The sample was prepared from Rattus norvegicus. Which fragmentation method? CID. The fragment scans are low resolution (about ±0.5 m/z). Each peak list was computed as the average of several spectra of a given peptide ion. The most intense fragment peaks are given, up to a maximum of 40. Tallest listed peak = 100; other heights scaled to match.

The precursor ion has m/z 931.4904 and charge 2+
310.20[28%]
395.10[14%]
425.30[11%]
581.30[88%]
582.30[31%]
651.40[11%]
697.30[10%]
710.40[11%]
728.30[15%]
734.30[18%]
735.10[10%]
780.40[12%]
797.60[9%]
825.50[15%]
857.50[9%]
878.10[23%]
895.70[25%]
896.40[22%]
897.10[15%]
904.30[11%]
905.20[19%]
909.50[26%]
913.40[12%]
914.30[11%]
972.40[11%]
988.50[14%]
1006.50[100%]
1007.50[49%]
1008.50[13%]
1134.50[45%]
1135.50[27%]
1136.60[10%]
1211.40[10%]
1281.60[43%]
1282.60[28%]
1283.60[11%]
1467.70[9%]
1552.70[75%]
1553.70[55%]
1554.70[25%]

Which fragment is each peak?
y2 +YK (310.20) | y3 +D (425.30) | y5 +LI (651.40) | y6 +E (780.40) | y7 +E (909.50) | y8 +P (1006.50) | y9 +K (1134.50) | y10 +F (1281.60) | y11 +W (1467.70) | y11(2+) (734.30) | b4 (395.10) | b5 +W (581.30) | b6 +F (728.30) | b10 (1211.40) | b13 +LID (1552.70) | y8-H2O (988.50) | b6-H2O (710.40) | b5 M+1 (582.30) | y8 M+1 (1007.50) | y9 M+1 (1135.50) | y10 M+1 (1282.60) | b13 M+1 (1553.70)

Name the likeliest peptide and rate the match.
E(-18.01)IGLWFKPEELIDYK
Match probability: 99%

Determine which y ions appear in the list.
y2, y3, y5, y6, y7, y8, y9, y10 and y11.